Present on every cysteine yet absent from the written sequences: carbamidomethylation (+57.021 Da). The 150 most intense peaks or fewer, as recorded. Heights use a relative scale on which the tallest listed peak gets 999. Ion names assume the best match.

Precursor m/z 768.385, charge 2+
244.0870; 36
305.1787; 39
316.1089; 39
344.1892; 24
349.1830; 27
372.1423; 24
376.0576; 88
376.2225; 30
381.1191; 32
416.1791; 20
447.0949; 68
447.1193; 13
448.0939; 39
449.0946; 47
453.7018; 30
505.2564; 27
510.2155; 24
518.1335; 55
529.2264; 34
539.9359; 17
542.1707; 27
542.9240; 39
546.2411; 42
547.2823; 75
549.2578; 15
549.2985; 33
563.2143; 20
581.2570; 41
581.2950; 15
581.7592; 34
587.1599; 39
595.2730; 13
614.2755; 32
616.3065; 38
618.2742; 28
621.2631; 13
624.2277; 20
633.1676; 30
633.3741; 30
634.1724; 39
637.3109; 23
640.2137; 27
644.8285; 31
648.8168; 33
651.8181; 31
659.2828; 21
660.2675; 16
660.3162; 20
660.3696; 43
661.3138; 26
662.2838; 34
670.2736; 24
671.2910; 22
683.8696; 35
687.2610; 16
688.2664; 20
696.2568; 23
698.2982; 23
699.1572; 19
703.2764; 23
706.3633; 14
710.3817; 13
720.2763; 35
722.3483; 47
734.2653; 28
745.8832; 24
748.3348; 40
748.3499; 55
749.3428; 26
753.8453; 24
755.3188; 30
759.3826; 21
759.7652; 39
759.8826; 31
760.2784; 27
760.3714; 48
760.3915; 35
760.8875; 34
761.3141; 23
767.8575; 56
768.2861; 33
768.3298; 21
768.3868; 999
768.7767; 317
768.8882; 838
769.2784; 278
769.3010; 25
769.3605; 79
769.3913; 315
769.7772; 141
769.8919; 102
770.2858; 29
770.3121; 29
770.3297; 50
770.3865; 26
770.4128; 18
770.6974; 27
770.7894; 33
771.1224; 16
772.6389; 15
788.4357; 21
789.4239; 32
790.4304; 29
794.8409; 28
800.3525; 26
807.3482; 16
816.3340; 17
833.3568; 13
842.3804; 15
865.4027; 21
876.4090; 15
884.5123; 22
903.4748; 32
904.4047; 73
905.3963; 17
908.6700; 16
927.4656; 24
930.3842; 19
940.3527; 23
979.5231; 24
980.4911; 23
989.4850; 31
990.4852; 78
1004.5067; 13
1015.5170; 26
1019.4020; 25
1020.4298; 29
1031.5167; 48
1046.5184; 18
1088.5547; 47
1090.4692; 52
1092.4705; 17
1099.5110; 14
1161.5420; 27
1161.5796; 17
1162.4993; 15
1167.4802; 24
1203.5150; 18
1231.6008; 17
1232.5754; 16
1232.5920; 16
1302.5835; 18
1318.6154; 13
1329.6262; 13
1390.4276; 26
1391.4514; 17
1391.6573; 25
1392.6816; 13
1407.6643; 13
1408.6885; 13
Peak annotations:
mz,ion
305.1787,y3
376.2225,y4
505.2564,y5
547.2823,b5
616.3065,b11²⁺
660.3696,b6
748.3499,y7
759.3826,parent-H2O²⁺
759.8826,parent-NH3²⁺
768.3868,parent²⁺
768.8882,parent²⁺ M+1
770.4128,b7-H2O
788.4357,b7
876.4090,y8
989.4850,y9
1031.5167,b9
1088.5547,y10
1231.6008,b11
1318.6154,b12
1407.6643,y13
Suggested sequence: KGDFVLQNEEASAK
ID confidence: high, 99%
Formula: C66H106N18O24
Calculated mass: 1534.7627 Da
Backbone bonds with an ion: 9 of 13
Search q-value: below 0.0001
Species: Homo sapiens
Residues the ladder does not order: G2-F4, N8-E9, A13-K14

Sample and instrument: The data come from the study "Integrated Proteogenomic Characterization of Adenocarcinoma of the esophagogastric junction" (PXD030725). The sample was taken from Homo sapiens. Experimental condition: material: esophagogastric junction tissue. Proteins were cut into peptides with trypsin. The mass spectrometer was autoflex.